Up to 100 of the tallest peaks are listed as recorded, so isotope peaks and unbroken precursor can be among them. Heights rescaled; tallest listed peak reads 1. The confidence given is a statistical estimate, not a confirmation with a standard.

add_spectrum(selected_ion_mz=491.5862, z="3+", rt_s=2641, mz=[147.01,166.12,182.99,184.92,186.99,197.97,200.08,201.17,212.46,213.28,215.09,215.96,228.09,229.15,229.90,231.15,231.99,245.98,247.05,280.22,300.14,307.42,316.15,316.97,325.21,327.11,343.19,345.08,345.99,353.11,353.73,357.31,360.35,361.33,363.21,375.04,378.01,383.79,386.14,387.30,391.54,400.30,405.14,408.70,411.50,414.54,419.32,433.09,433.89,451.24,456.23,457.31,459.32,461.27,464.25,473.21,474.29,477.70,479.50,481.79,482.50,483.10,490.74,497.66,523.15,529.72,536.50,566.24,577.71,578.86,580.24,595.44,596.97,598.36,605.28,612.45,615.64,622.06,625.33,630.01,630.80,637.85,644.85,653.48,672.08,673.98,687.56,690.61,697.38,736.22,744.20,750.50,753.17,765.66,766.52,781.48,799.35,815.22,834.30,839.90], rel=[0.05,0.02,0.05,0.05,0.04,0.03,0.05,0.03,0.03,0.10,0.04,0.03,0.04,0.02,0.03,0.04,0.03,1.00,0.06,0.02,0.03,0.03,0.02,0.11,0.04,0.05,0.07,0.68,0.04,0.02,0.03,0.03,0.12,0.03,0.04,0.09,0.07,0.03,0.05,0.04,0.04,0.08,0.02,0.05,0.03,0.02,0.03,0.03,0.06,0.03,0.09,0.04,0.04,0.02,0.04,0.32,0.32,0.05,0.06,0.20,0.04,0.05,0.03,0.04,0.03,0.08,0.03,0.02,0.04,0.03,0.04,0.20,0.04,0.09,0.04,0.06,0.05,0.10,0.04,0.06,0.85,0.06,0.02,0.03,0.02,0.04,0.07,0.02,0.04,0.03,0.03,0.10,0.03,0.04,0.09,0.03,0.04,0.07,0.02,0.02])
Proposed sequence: NSDVLQSPLDSAAR, probability 0.85; else something else, probability 0.15
Modified residues: none
Elemental formula: C60H101N19O24
Calculated monoisotopic mass: 1471.7267 Da
Error: +6.8 ppm
Matched intensity: 19%
Backbone bonds with an ion: 3 of 13
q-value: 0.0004
From protein: Procollagen galactosyltransferase 1 (COLGALT1, Q8NBJ5)
Protein positions: 606-619
Protein's organism: Homo sapiens
Order taken from the database: N1-L5, Q6-S7, P8-A12, A13-R14
Fragment matches:
- y2, 245.98
- y3 or b3, 316.97
- y9^2, 473.21
- b7, 744.20

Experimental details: Origin (species): Homo sapiens. Sample conditions: strain: ABC-1; material: cells; health: lung adenocarcinoma. Digestion: trypsin. The spectra come from LTQ Orbitrap, and fragmentation was by CID. Fragment tolerance: 0.5 m/z.